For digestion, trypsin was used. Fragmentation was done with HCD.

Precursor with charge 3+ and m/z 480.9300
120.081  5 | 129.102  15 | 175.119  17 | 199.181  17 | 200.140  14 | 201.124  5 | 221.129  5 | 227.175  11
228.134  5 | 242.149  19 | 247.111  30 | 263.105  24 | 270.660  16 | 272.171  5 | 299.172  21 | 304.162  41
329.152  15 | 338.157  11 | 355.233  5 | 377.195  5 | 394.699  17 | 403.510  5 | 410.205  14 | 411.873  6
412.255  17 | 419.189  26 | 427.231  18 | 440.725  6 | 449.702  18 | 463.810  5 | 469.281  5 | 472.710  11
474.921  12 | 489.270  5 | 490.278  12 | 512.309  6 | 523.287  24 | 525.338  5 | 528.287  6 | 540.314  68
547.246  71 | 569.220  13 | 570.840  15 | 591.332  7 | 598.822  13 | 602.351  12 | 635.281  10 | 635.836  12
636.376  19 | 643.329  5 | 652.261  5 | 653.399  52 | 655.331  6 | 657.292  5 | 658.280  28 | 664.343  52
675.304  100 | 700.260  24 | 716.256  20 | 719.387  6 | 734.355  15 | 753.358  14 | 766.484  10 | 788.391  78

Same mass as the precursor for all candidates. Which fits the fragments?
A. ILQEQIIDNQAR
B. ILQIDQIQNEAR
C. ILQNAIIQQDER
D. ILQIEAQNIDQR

ILQNAIIQQDER, option C. Compare the matched b and y ions: 4 for A, 4 for B, 14 for C and 4 for D.

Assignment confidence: 0.99
Peak labels:
m/z 175.119: y1
m/z 304.162: y2
m/z 419.189: y3
m/z 547.246: y4
m/z 675.304: y5
m/z 338.157: y5²⁺
m/z 788.391: y6
m/z 394.699: y6²⁺
m/z 227.175: b2
m/z 355.233: b3
m/z 469.281: b4
m/z 540.314: b5
m/z 653.399: b6
m/z 766.484: b7
m/z 657.292: y5-H2O
m/z 658.280: y5-NH3
m/z 329.152: y5-H2O²⁺
m/z 523.287: b5-NH3
m/z 636.376: b6-NH3
m/z 199.181: a2
m/z 242.149: internal LQ
m/z 299.172: internal NAI
m/z 412.255: internal NAII
m/z 427.231: internal LQNA